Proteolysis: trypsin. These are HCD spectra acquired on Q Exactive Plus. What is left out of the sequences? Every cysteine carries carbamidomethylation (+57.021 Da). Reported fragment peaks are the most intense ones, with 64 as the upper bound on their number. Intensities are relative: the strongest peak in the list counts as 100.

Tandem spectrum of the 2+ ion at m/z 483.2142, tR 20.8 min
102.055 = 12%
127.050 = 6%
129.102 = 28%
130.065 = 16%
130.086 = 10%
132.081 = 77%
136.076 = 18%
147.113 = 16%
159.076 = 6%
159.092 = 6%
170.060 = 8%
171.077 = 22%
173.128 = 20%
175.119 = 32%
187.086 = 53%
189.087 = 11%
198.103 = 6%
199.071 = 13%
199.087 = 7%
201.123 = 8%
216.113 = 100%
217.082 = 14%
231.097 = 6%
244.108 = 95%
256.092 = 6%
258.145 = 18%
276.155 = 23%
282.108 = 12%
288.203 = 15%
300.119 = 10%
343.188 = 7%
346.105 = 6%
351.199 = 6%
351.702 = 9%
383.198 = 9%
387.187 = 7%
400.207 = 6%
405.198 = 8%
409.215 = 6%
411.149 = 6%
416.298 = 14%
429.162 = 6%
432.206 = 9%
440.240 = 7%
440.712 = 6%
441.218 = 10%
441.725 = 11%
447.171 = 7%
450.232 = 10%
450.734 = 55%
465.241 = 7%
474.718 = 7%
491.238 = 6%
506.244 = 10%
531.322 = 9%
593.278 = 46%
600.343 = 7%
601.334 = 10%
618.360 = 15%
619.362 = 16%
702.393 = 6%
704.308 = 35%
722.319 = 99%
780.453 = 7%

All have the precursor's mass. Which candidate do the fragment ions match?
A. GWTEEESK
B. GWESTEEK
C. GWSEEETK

The answer is B. Matched b and y ions by option: 3 for A, 7 for B and 4 for C.

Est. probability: 99%
Peak labels:
147.113 y1
276.155 y2
405.198 y3
506.244 y4
593.278 y5
722.319 y6
244.108 b2
129.102 y1-H2O
130.086 y1-NH3
258.145 y2-H2O
387.187 y3-H2O
704.308 y6-H2O
216.113 a2
171.077 internal ST-H2O
189.087 internal ST
199.071 internal ES-H2O
217.082 internal ES
231.097 internal TE
447.171 internal ESTE
102.055 Imm-E
159.092 Imm-W